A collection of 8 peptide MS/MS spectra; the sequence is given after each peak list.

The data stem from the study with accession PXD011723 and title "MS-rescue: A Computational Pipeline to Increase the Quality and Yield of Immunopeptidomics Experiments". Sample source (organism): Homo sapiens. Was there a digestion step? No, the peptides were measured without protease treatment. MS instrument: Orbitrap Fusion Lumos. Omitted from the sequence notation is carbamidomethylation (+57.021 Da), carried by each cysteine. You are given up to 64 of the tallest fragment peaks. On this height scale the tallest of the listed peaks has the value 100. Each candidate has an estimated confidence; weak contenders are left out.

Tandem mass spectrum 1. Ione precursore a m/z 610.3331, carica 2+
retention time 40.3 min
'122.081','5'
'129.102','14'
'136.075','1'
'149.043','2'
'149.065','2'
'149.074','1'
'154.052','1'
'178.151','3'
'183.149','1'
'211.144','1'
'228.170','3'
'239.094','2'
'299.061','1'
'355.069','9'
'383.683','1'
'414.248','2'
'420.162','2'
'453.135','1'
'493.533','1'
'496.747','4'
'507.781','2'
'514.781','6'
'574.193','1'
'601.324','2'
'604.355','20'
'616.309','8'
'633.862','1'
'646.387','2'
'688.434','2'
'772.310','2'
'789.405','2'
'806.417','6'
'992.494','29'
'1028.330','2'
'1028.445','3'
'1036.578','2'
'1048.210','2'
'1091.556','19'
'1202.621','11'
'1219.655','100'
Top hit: KVWSDPFGRK (highly likely, 90%)
Mass error: +0.6 ppm
Annotated peaks: 129.102 (y1-H2O); 211.144 (b2-NH3); 228.170 (b2); 414.248 (b3); 496.747 (y8^2); 601.324 (p-H2O^2); 604.355 (y5); 616.309 (b5); 806.417 (y7); 992.494 (y8); 1091.556 (y9); 1219.655 (p)

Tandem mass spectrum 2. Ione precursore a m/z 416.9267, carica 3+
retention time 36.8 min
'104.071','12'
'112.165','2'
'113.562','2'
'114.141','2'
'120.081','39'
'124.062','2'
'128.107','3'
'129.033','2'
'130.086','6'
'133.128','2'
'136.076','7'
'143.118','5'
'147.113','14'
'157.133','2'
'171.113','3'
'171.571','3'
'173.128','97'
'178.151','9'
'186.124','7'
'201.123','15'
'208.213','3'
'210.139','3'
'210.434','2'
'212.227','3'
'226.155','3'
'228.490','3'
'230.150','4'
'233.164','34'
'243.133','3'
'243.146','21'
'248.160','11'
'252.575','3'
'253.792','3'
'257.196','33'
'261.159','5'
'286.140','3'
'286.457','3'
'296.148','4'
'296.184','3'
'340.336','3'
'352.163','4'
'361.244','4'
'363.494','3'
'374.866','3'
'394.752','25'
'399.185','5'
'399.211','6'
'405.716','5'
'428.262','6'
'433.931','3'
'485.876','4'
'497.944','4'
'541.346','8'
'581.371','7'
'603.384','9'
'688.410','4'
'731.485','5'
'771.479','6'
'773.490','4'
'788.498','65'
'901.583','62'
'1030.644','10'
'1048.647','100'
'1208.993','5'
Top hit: SLFLGKNKITK (almost certain, 99%)
Mass error: -1.5 ppm
Annotated peaks: 120.081 (imm. F); 130.086 (y1-NH3); 143.118 (int LG-CO); 147.113 (y1); 171.113 (int LG); 173.128 (a2); 186.124 (int GK); 201.123 (b2); 230.150 (y2-H2O); 233.164 (int LF-CO); 243.146 (int KN); 248.160 (y2); 261.159 (int LF); 361.244 (y3); 394.752 (y7^2); 428.262 (int GKNK); 581.371 (y10^2); 603.384 (y5); 771.479 (y7-NH3); 788.498 (y7); 901.583 (y8); 1030.644 (y9-H2O); 1048.647 (y9)

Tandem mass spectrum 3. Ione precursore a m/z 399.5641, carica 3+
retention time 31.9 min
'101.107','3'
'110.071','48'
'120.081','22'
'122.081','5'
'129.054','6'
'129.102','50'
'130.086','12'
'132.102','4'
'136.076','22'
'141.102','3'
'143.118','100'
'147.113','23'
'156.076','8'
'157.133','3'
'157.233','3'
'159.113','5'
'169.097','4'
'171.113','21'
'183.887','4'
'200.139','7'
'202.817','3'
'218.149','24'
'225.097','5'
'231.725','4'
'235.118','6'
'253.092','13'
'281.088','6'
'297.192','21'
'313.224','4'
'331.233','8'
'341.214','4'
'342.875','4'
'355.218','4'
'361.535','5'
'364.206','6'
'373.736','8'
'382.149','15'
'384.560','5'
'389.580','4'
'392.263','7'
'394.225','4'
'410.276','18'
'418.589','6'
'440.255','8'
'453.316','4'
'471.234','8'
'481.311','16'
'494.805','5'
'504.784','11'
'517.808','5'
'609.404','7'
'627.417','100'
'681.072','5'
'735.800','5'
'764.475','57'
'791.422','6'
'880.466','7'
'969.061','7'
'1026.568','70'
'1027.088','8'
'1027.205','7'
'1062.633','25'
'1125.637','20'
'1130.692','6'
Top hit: AVFDHPAKIAK (almost certain, 99%)
Mass error: -0.7 ppm
Annotated peaks: 101.107 (imm. K); 110.071 (imm. H); 120.081 (imm. F); 129.102 (y1-H2O); 130.086 (y1-NH3); 141.102 (int PA-CO); 143.118 (a2); 147.113 (y1); 169.097 (int PA); 171.113 (b2); 200.139 (y2-H2O); 218.149 (y2); 225.097 (int DH-CO); 235.118 (int HP); 253.092 (int DH); 297.192 (int PAK); 313.224 (y3-H2O); 331.233 (y3); 410.276 (int PAKI); 440.255 (y8^2); 481.311 (int PAKIA); 504.784 (y9-H2O^2); 627.417 (y6); 764.475 (y7); 1026.568 (y9); 1125.637 (y10)

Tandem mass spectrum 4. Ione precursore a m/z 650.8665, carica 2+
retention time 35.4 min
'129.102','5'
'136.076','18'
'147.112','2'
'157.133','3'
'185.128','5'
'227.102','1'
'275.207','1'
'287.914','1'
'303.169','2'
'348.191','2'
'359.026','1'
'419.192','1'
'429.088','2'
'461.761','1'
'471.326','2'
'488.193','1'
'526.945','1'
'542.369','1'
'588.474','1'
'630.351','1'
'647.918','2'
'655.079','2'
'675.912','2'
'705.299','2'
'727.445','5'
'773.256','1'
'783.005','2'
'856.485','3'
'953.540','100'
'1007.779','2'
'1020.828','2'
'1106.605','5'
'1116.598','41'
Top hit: ALYPEGQAPVKK (almost certain, 99%)
Mass error: -0.2 ppm
Annotated peaks: 129.102 (y1-H2O); 136.076 (imm. Y); 147.112 (y1); 157.133 (a2); 185.128 (b2); 227.102 (int PE); 275.207 (y2); 348.191 (b3); 471.326 (y4); 542.369 (y5); 727.445 (y7); 856.485 (y8); 953.540 (y9); 1116.598 (y10)

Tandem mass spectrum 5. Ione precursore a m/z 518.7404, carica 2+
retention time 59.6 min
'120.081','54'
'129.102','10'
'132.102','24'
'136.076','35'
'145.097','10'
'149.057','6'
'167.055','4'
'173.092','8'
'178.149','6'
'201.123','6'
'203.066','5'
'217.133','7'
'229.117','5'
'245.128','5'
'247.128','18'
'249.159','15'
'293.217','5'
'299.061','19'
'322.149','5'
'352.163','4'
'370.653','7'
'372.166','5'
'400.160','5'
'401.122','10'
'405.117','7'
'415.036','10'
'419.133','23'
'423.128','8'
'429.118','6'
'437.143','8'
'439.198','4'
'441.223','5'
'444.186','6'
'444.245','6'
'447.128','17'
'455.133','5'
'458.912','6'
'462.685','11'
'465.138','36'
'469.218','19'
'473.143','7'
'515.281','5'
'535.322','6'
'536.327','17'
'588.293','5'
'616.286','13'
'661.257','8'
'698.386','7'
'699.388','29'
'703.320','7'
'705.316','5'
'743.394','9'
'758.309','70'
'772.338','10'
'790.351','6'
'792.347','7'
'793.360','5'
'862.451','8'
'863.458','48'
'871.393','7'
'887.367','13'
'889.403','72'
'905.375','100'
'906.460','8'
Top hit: FPSHFSSDL (almost certain, 99%)
Mass error: +0.1 ppm
Annotated peaks: 120.081 (imm. F); 132.102 (y1); 203.066 (int SD); 217.133 (a2); 229.117 (y2-H2O); 245.128 (b2); 247.128 (y2); 322.149 (int PSH); 352.163 (b6^2); 372.166 (int SHF); 441.223 (a4); 444.186 (b8-H2O^2); 469.218 (b4); 588.293 (a5); 616.286 (b5); 703.320 (b6); 705.316 (y6); 772.338 (b7-H2O); 790.351 (b7); 792.347 (y7); 871.393 (y8-H2O); 887.367 (b8-H2O); 889.403 (y8); 905.375 (b8)

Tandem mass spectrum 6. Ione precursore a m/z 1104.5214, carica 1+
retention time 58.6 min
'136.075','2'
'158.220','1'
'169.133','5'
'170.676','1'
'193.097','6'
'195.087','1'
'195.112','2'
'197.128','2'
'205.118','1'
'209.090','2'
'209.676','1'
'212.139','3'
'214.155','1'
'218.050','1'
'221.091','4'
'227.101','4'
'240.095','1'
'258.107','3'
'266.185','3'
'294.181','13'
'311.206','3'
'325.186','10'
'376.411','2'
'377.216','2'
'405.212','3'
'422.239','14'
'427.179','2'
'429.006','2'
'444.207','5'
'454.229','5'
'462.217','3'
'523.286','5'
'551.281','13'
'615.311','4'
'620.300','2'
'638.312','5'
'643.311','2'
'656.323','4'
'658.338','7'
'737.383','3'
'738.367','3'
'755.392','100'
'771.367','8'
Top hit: GYEPPVQESV (almost certain, 99%)
Mass error: +0.6 ppm
Annotated peaks: 136.075 (imm. Y); 169.133 (int PV-CO); 193.097 (a2); 195.112 (int PP); 197.128 (int PV); 205.118 (y2); 209.090 (int EP-H2O); 221.091 (b2); 227.101 (int EP); 240.095 (int QE-H2O); 258.107 (int QE); 294.181 (int PPV); 325.186 (int PVQ); 422.239 (int PPVQ); 444.207 (y4-H2O); 454.229 (int PVQE); 462.217 (y4); 551.281 (int PPVQE); 615.311 (a6); 638.312 (int PPVQES); 643.311 (b6); 658.338 (y6); 737.383 (y7-H2O); 738.367 (y7-NH3); 755.392 (y7); 771.367 (b7)

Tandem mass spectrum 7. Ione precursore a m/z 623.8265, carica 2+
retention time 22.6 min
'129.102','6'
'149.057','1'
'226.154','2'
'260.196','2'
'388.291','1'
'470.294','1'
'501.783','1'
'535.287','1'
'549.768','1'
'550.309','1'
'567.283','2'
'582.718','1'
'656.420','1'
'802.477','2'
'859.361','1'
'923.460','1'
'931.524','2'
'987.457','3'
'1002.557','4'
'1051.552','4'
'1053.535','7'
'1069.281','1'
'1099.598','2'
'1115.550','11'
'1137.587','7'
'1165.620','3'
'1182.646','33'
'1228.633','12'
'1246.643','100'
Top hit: M(+15.99)PAEEREKKL (almost certain, 99%)
Mass error: -0.2 ppm
Annotated peaks: 260.196 (y2); 388.291 (y3); 501.783 (y8^2); 549.768 (b9-NH3^2); 550.309 (y9^2); 802.477 (y6); 859.361 (b7); 923.460 (b8-CH4SO); 931.524 (y7); 987.457 (b8); 1002.557 (y8); 1051.552 (b9-CH4SO); 1115.550 (b9); 1246.643 (p)

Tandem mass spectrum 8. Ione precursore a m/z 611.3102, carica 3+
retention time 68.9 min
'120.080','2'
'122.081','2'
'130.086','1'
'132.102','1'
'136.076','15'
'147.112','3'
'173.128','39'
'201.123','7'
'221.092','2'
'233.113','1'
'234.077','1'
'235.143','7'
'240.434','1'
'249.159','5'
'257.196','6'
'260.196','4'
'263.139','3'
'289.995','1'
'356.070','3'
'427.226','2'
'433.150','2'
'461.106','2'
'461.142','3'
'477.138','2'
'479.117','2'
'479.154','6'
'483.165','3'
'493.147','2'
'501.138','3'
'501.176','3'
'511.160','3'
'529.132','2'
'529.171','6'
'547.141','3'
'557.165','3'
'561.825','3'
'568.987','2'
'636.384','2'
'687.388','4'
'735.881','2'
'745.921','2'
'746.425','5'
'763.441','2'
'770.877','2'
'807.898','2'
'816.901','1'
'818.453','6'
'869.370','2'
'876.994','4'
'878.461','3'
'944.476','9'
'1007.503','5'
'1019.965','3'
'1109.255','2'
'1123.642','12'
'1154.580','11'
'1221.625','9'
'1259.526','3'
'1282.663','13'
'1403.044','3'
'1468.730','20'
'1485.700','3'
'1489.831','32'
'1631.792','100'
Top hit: SIYGEKFEDENFILK (almost certain, 98%)
Mass error: +2.6 ppm
Annotated peaks: 120.080 (imm. F); 130.086 (y1-NH3); 136.076 (imm. Y); 147.112 (y1); 173.128 (a2); 201.123 (b2); 221.092 (int YG); 260.196 (y2); 763.441 (y6); 878.461 (y7); 1007.503 (y8); 1154.580 (y9); 1282.663 (y10); 1468.730 (y12); 1631.792 (y13)